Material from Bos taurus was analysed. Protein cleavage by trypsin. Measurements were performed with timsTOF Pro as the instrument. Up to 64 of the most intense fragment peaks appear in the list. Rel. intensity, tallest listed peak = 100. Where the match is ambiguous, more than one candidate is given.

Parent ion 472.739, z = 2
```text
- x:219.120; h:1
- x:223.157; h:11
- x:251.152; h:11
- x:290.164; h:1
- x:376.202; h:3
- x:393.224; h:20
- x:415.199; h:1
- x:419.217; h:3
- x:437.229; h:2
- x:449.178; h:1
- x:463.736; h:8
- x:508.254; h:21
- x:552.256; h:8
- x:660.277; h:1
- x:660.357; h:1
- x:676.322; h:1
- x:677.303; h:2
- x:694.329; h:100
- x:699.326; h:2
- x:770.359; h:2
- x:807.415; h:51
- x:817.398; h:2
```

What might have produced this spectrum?
1) HLWDFAR (99%)

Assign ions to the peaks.
* 393.22 = y3 +FAR
* 508.25 = y4 +D
* 694.33 = y5 +W
* 807.42 = y6 +L
* 251.15 = b2 +HL
* 437.23 = b3 +W
* 552.26 = b4 +D
* 699.33 = b5 +F
* 770.36 = b6 +A
* 376.20 = y3-17
* 676.32 = y5-18
* 677.30 = y5-17
* 419.22 = b3-18
* 223.16 = a2
* 463.74 = p-18^2+
* 415.20 = int. LWD

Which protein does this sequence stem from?
Phospholipase A2 (PLA2G2A, Q0IIC8), residues 21 to 27.

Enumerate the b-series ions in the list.
b2, b3, b4, b5 and b6.

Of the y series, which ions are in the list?
y3, y4, y5 and y6.